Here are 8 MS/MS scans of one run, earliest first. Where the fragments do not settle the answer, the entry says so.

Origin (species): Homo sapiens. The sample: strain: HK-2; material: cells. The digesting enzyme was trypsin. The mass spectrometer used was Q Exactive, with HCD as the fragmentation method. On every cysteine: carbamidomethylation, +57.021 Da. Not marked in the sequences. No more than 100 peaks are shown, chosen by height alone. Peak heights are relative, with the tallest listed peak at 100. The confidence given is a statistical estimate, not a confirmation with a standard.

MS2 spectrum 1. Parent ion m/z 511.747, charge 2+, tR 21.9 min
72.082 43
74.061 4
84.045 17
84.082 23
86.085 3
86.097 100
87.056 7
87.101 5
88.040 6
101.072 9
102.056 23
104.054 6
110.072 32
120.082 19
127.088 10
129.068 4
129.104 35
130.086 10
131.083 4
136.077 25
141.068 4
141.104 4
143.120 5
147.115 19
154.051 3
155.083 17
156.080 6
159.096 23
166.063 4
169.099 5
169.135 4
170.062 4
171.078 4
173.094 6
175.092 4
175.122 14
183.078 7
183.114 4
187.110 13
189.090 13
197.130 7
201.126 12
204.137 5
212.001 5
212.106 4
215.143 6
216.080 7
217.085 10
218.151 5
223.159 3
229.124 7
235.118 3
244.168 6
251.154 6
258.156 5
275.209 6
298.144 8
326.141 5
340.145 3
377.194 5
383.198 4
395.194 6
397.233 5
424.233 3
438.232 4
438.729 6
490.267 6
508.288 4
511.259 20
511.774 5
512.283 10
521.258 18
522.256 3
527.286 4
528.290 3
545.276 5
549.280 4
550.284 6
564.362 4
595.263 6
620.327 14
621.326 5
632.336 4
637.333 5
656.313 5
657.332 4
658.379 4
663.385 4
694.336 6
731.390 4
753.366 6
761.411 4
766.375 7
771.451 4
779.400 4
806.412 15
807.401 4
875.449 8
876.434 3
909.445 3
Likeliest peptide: SEWVSCVR (tentative)
Neutral mass: 1021.479 Da
Matched peaks:
m/z 72.082: imm. V
m/z 84.045: imm. E-18
m/z 102.056: imm. E
m/z 159.096: imm. W
m/z 175.122: y1
m/z 189.090: a2
m/z 217.085: b2
m/z 395.194: y6-17^2+
m/z 521.258: y4
m/z 620.327: y5
m/z 621.326: y5 isotope
m/z 806.412: y6

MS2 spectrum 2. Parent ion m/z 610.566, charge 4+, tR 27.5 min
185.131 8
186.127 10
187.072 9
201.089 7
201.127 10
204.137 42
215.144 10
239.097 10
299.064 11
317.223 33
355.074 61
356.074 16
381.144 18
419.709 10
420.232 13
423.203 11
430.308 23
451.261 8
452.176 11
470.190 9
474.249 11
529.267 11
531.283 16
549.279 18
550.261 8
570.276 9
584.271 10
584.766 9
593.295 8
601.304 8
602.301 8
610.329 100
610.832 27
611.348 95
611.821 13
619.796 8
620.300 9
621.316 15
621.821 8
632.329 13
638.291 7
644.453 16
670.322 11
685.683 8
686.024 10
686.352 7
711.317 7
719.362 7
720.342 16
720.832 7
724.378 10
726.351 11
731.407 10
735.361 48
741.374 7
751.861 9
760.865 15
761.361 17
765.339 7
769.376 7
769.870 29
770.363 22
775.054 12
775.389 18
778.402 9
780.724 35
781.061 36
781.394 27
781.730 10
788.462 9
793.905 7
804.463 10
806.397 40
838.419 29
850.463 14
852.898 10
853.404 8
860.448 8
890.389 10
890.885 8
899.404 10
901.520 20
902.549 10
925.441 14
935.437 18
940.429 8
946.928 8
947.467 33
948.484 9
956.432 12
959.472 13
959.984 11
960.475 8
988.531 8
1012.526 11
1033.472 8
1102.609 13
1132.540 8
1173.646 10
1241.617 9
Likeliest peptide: VGEVHSQFSTGHANSPCTIIIGK (firm)
Source protein: Proliferation marker protein Ki-67 (MKI67, P46013); Residues: 699-721; Protein's organism: Homo sapiens; Neutral mass: 2438.235 Da; Specificity: one end was not made by the enzyme
Matched peaks:
m/z 186.127: y2-18
m/z 204.137: y2
m/z 317.223: y3
m/z 423.203: int(GEVH)
m/z 430.308: y4
m/z 451.261: y8^2+
m/z 644.453: y6
m/z 685.683: y19^3+
m/z 719.362: b7-18
m/z 720.342: b7-17
m/z 726.351: b14^2+
m/z 760.865: b15-18^2+
m/z 761.361: b15-17^2+
m/z 769.870: y15-17^2+
m/z 778.402: y15^2+
m/z 780.724: y22^3+
m/z 781.061: y22^3+ isotope
m/z 781.394: y22^3+ 2nd isotope
m/z 781.730: y22^3+ 3rd isotope
m/z 804.463: y7
m/z 901.520: y8
m/z 940.429: b18-17^2+
m/z 959.472: y18^2+
m/z 988.531: y9
m/z 1102.609: y10
m/z 1173.646: y11

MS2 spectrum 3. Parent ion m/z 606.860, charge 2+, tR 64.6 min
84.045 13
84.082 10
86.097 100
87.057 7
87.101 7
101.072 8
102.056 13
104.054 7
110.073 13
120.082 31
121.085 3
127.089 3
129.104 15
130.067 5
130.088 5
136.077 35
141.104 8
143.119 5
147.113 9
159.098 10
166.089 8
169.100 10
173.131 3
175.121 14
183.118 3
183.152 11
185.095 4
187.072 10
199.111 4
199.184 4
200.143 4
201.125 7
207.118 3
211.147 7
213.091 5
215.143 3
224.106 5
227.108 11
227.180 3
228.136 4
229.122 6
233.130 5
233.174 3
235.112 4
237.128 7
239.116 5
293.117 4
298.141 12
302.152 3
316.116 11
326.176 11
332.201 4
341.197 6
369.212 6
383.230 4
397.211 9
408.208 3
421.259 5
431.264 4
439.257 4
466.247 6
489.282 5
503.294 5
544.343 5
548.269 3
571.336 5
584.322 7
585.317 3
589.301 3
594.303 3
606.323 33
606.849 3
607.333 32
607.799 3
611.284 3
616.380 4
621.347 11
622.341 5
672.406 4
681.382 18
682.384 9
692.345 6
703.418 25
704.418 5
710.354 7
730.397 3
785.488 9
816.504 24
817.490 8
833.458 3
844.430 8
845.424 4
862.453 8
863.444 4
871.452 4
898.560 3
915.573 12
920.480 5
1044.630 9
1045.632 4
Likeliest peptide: APEVISLINTR (firm)
Source protein: FAS-associated factor 2 (FAF2, Q96CS3); Residues: 195-205; Protein's organism: Homo sapiens; Neutral mass: 1211.705 Da; Specificity: one end was not made by the enzyme
Matched peaks:
m/z 84.045: imm. E-18
m/z 86.097: imm. L/I
m/z 87.057: imm. N
m/z 87.101: imm. L/I isotope
m/z 102.056: imm. E
m/z 141.104: a2
m/z 169.100: b2
m/z 175.121: y1
m/z 298.141: b3
m/z 326.176: int(PEV)
m/z 397.211: b4
m/z 439.257: int(PEVI)
m/z 503.294: y4
m/z 571.336: y10^2+
m/z 616.380: y5
m/z 703.418: y6
m/z 704.418: y6 isotope
m/z 816.504: y7
m/z 898.560: y8-17
m/z 915.573: y8
m/z 1044.630: y9
m/z 1045.632: y9 isotope

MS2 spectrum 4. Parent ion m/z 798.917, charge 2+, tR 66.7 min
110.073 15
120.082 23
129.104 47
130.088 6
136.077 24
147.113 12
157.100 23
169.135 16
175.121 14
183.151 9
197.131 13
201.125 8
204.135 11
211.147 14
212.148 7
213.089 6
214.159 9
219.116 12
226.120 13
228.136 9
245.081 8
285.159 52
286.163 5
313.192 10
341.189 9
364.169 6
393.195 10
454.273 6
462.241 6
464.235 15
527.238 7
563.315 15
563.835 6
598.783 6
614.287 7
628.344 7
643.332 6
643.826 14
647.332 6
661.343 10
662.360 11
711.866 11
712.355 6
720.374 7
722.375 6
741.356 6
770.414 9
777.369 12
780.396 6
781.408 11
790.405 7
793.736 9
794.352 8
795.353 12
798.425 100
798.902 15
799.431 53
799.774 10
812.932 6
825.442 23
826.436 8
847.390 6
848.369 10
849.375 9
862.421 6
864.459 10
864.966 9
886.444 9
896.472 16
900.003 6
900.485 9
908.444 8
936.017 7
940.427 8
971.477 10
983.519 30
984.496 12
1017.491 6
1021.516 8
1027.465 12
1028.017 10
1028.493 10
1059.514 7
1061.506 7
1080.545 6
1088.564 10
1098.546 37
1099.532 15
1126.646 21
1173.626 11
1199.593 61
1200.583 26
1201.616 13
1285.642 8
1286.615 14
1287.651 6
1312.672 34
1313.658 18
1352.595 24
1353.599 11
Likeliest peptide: GVQLTDSAYVVASMR (firm)
Source protein: Phosphoenolpyruvate carboxykinase [GTP], mitochondrial (PCK2, Q16822); Residues: 175-189; Protein's organism: Homo sapiens; Neutral mass: 1595.819 Da; Specificity: one end was not made by the enzyme
Matched peaks:
m/z 129.104: a2
m/z 136.077: imm. Y
m/z 157.100: b2
m/z 175.121: y1
m/z 285.159: b3
m/z 286.163: b3 isotope
m/z 393.195: y3
m/z 464.235: y4
m/z 662.360: y6
m/z 711.866: y13-18^2+
m/z 712.355: y13-17^2+
m/z 770.414: y14^2+
m/z 790.405: p-17^2+
m/z 825.442: y7
m/z 896.472: y8
m/z 983.519: y9
m/z 1017.491: b10-17
m/z 1080.545: y10-18
m/z 1098.546: y10
m/z 1199.593: y11
m/z 1312.672: y12

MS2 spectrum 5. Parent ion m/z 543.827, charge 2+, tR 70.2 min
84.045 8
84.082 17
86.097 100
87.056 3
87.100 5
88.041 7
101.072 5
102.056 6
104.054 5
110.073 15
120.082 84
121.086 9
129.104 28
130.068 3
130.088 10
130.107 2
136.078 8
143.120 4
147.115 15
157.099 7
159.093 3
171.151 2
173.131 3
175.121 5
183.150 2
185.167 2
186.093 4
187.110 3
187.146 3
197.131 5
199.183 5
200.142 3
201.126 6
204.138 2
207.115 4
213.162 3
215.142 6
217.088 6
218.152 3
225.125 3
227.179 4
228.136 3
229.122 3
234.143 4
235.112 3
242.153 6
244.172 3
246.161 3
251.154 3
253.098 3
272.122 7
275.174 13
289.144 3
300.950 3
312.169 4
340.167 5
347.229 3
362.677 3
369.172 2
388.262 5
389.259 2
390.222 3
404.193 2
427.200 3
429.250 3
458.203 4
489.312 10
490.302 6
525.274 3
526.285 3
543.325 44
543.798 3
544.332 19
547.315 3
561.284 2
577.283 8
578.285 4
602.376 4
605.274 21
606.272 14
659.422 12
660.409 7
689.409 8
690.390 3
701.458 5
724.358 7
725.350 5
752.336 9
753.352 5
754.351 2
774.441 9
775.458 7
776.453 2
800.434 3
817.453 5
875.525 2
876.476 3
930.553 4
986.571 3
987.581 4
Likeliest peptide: GVIQSVIGWK (good)
Source protein: Phosphatidate cytidylyltransferase 2 (CDS2, O95674); Residues: 319-328; Protein's organism: Homo sapiens; Neutral mass: 1085.639 Da; Specificity: one end was not made by the enzyme
Matched peaks:
m/z 84.045: imm. Q-17
m/z 84.082: imm. K-17
m/z 86.097: imm. L/I
m/z 87.100: imm. L/I isotope
m/z 101.072: imm. Q
m/z 129.104: a2
m/z 130.088: y1-17
m/z 130.107: a2 isotope
m/z 147.115: y1
m/z 157.099: b2
m/z 159.093: imm. W
m/z 390.222: y3
m/z 602.376: y5
m/z 689.409: y6
m/z 800.434: y7-17
m/z 817.453: y7
m/z 930.553: y8

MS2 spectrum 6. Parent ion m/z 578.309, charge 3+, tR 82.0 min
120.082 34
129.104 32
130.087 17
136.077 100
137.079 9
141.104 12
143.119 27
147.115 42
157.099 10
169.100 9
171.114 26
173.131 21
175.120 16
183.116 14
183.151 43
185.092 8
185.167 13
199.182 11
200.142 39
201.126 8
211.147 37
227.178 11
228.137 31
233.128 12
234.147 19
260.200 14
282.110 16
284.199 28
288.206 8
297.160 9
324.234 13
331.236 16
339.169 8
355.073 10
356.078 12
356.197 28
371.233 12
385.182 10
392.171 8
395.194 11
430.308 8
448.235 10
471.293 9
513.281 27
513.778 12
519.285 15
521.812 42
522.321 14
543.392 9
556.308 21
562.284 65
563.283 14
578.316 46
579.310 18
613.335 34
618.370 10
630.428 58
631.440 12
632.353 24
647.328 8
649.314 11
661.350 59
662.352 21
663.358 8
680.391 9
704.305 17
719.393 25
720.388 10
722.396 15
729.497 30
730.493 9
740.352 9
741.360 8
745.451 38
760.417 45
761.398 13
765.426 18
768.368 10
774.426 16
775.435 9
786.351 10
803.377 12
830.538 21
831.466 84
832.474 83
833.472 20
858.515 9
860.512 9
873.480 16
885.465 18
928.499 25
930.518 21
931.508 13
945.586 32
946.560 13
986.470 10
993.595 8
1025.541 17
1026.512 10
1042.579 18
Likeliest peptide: INCATSGVVGLVNCLR (firm)
Source protein: Fatty acid synthase (FASN, P49327); Residues: 1446-1461; Protein's organism: Homo sapiens; Neutral mass: 1731.905 Da; Specificity: one end was not made by the enzyme
Matched peaks:
m/z 175.120: y1
m/z 200.142: a2
m/z 228.137: b2
m/z 288.206: y2
m/z 448.235: y3
m/z 562.284: y4
m/z 563.283: y4 isotope
m/z 661.350: y5
m/z 662.352: y5 isotope
m/z 663.358: y5 2nd isotope
m/z 704.305: b7
m/z 774.426: y6
m/z 775.435: y6 isotope
m/z 786.351: b8-17
m/z 803.377: b8
m/z 831.466: y7
m/z 832.474: y7 isotope
m/z 833.472: y7 2nd isotope
m/z 930.518: y8

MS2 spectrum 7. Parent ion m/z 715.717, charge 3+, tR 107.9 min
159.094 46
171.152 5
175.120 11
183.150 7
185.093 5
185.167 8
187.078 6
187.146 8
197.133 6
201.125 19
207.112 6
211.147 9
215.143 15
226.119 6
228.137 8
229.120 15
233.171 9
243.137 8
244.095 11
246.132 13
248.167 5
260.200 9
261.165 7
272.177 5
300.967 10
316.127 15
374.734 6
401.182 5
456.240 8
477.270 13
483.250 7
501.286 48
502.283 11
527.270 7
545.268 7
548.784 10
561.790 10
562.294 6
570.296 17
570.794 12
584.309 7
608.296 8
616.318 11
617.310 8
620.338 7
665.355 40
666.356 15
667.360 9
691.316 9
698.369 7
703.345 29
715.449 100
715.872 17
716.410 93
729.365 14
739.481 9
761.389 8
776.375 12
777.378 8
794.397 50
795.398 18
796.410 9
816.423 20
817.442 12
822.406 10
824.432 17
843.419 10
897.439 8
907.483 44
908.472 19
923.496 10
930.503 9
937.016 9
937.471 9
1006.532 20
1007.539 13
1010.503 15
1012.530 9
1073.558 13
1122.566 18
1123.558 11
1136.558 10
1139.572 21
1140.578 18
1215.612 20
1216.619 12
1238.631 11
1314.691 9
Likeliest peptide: LTGLHK(carb)MWEVLESTTQTK (speculative)
Neutral mass: 2144.129 Da
Matched peaks:
m/z 159.094: imm. W
m/z 187.146: a2
m/z 197.133: b2-18
m/z 215.143: b2
m/z 248.167: y2
m/z 477.270: y4
m/z 570.296: b9^2+
m/z 570.794: b9^2+ isotope
m/z 665.355: y6
m/z 666.356: y6 isotope
m/z 667.360: y6 2nd isotope
m/z 776.375: y7-18
m/z 777.378: y7-18 isotope
m/z 794.397: y7
m/z 795.398: y7 isotope
m/z 824.432: b7
m/z 907.483: y8
m/z 937.471: y15^2+
m/z 1006.532: y9
m/z 1007.539: y9 isotope
m/z 1122.566: b9-17
m/z 1139.572: b9
m/z 1140.578: b9 isotope
m/z 1238.631: b10

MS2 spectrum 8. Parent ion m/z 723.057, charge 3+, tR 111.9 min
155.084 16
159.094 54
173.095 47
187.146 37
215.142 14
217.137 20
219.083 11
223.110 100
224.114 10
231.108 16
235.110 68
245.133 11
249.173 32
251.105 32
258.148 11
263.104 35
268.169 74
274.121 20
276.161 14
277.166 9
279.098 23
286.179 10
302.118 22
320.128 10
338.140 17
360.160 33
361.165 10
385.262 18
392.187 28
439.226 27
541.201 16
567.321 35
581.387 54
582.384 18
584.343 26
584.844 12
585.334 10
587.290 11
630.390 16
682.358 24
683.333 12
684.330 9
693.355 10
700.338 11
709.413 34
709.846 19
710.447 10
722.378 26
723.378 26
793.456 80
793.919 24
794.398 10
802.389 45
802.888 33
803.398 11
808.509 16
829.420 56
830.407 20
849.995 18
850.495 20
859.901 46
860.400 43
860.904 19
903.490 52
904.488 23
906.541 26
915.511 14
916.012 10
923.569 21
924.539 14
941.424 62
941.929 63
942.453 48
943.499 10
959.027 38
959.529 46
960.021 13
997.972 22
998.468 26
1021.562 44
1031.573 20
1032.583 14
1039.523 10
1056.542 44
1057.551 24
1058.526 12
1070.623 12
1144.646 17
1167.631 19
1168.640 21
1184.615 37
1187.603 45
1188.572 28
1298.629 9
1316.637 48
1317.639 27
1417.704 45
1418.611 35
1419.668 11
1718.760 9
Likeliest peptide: SYSMIVNN(deam)LLKPISVEGSSK (tentative) / SYSMIVN(deam)NLLKPISVEGSSK (tentative)
Source protein: Calcyclin-binding protein (CACYBP, Q9HB71); Residues: 124-143; Protein's organism: Homo sapiens; Neutral mass: 2166.149 Da
Matched peaks, taking the likeliest candidate:
m/z 223.110: a2
m/z 224.114: a2 isotope
m/z 251.105: b2
m/z 320.128: b3-18
m/z 338.140: b3
m/z 693.355: y7
m/z 793.456: y15^2+
m/z 849.995: y16^2+
m/z 850.495: y16^2+ isotope
m/z 903.490: y9
m/z 904.488: y9 isotope
m/z 915.511: y17^2+
m/z 916.012: y17^2+ isotope
m/z 959.027: y18^2+
m/z 959.529: y18^2+ isotope
m/z 1031.573: y10
m/z 1032.583: y10 isotope
m/z 1144.646: y11